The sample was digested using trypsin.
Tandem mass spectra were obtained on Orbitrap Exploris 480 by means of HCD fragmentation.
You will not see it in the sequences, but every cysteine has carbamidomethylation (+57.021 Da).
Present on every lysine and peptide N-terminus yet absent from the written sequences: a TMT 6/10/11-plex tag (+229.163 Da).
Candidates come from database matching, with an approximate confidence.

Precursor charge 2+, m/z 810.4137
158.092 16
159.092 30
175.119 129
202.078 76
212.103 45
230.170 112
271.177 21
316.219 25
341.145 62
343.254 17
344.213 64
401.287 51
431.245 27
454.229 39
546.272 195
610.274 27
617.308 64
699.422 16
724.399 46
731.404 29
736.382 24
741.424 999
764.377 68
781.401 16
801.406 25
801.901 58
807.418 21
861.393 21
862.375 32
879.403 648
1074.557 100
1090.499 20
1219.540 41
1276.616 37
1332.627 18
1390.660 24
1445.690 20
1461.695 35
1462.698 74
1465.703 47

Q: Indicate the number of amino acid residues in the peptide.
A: Length: 12 residues.

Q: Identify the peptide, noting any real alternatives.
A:
1) NSDAFDPNELLR - 99%

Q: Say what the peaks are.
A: y1 175.119, y3 401.287, y6 741.424, y9 1074.557, y11 1276.616, b1 344.213, b2 431.245, b3 546.272, b4 617.308, b5 764.377, b6 879.403, b8 1090.499, b9 1219.540, b10 1332.627, y1-NH3 158.092, y2-NH3 271.177, y6-NH3 724.399, b6-H2O 861.393, b6-NH3 862.375, a1 316.219, a5 736.382, p-H2O++ 801.406, p-NH3++ 801.901, int PN 212.103, int PNE 341.145, int PNEL 454.229, tag ion 230.170

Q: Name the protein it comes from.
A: DUF255 domain-containing protein (EU348_04125, A0A411DJ40, Chryseobacterium indologenes), residues 300 to 311.

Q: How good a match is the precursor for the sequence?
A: Using the theoretical m/z of 810.4150, one obtains an error of -1.6 ppm.